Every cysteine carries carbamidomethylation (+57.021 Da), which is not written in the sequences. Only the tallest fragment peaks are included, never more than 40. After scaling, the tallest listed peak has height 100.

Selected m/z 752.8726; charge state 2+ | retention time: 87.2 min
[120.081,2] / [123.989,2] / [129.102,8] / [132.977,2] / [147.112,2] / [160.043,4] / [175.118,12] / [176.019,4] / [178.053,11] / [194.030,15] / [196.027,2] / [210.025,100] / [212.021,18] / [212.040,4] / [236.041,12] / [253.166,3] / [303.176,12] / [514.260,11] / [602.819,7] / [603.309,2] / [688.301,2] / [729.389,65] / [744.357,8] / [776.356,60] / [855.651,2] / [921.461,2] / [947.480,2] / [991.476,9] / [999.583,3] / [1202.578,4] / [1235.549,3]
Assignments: 729.389 -> y6 | 776.356 -> b6 | 175.118 -> y1 | 303.176 -> y2 | 514.260 -> b4 | 991.476 -> y8 | 744.357 -> parent-NH3(2+) | 1235.549 -> y10 | 253.166 -> b2-NH3 | 120.081 -> imm. F
Candidate sequences:
1) LREDFDPLSEQR (confidence 90%)
Monoisotopic mass: 1503.7318 Da; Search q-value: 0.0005; Measured neutral mass: 1503.731 Da; Stretches of unproven order: L1-R2, E3-D4, F5-D6, P7-E10

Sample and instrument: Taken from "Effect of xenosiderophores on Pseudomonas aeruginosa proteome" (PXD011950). Derived from Pseudomonas aeruginosa PAO1. Experimental condition: strain: PAO1; material: cell lysate; medium: iron-starvation medium. Digestion enzyme: trypsin. The mass spectrometer was Q Exactive.